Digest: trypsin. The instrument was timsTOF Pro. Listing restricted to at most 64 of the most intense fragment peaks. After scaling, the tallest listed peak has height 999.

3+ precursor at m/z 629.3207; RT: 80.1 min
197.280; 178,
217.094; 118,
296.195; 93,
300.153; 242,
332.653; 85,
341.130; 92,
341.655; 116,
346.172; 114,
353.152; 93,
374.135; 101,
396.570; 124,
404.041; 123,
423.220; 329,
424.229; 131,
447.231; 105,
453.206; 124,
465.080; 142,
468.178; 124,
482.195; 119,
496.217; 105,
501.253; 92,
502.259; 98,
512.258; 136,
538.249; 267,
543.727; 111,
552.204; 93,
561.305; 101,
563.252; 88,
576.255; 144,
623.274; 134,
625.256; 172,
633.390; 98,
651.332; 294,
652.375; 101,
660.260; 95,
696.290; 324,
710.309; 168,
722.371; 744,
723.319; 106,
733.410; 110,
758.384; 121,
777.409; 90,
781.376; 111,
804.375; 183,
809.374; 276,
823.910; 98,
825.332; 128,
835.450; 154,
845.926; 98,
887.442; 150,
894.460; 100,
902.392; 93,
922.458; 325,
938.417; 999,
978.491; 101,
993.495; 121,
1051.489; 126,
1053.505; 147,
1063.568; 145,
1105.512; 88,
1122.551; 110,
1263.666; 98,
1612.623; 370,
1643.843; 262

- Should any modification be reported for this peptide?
  No, there is none to report.

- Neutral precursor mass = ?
  In daltons, 1884.940, from (m/z − 1.00728) × 3.

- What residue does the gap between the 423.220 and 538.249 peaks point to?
  Observed 115.029, residue mass 115.027, matched to aspartate (D).

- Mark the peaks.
  938.417 -> b9, 722.371 -> y6, 423.220 -> y3, 651.332 -> y5, 538.249 -> y4, 1643.843 -> y15, 300.153 -> int(ALD), 710.309 -> b7, 835.450 -> y7, 1063.568 -> y9, 623.274 -> b6, 1051.489 -> b10, 453.206 -> int(DHSL), 758.384 -> y13 2+, 1263.666 -> y11

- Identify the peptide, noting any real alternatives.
  LEAGDHSLDLLALDFEK
Match confidence: 99%

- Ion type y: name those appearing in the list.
  y3, y4, y5, y6, y7, y9, y11, y13 and y15.

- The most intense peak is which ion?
  You are looking at b9 at m/z 938.417, which corresponds to the first 9 residues (LEAGDHSLD), charge 1+.

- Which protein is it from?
  SPARC (LOC113057820, A0A6P6L9A4, Carassius auratus), residues 194 to 210 (shared; other genes: 6).

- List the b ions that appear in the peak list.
  b6, b7, b9 and b10.